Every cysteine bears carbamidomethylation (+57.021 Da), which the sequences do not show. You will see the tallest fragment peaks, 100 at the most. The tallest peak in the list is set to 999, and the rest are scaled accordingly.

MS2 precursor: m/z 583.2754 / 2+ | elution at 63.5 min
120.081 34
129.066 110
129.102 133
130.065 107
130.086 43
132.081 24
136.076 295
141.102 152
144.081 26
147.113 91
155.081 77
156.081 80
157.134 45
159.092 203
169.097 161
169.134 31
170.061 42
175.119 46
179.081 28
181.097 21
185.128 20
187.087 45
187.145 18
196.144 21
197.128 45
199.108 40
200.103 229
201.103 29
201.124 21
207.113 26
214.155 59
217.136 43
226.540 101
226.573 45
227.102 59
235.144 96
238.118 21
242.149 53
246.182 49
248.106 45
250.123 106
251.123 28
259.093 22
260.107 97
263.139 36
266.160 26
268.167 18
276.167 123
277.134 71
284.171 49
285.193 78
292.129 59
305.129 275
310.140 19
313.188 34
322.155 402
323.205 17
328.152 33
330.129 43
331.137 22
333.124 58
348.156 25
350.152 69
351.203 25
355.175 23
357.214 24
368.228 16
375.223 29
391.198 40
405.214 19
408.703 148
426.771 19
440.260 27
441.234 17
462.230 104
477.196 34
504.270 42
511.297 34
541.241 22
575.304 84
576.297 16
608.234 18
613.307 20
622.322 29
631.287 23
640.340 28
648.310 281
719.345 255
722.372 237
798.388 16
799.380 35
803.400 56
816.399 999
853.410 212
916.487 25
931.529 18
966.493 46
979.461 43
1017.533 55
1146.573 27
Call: WYPAWGETR [confident, 99%]
Chemical formula: C56H72N14O14
Precursor error: +0.9 ppm
Share of listed intensity explained: 40%
Bonds covered: 8 of 8
Protein match: Isoleucine--tRNA ligase (ileS, Q9XDB4)
Residues: 427-435
Species: Fervidobacterium pennivorans
Residues the ladder does not order: none
Marked peaks: 175.119 is y1, 276.167 is y2, 405.214 is y3, 462.230 is y4, 648.310 is y5, 719.345 is y6, 816.399 is y7, 408.703 is y7²⁺, 979.461 is y8, 350.152 is b2, 631.287 is y5-NH3, 798.388 is y7-H2O, 799.380 is y7-NH3, 322.155 is a2, 355.175 is internal PAW, 541.241 is internal PAWGE, 136.076 is Y immonium, 159.092 is W immonium
Probable second peptide in the scan: AGALMFAEEVK, charge 2, m/z 583.30; its peaks: 129.066 is b2, 147.113 is y1, 200.103 is b3, 246.182 is y2, 313.188 is b4, 375.223 is y3, 504.270 is y4, 575.304 is y5, 722.372 is y6, 853.410 is y7, 966.493 is y8

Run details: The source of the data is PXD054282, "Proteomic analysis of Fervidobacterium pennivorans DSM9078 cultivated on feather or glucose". organism=Fervidobacterium pennivorans DSM 9078. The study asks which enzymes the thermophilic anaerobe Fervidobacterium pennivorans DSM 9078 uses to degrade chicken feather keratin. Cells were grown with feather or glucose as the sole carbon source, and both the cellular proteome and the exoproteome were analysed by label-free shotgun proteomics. Experimental condition: strain: DSM 9078; genome: CP003260. The protein sample was treated with trypsin for digestion. Mass spectrometer: Orbitrap Exploris 480.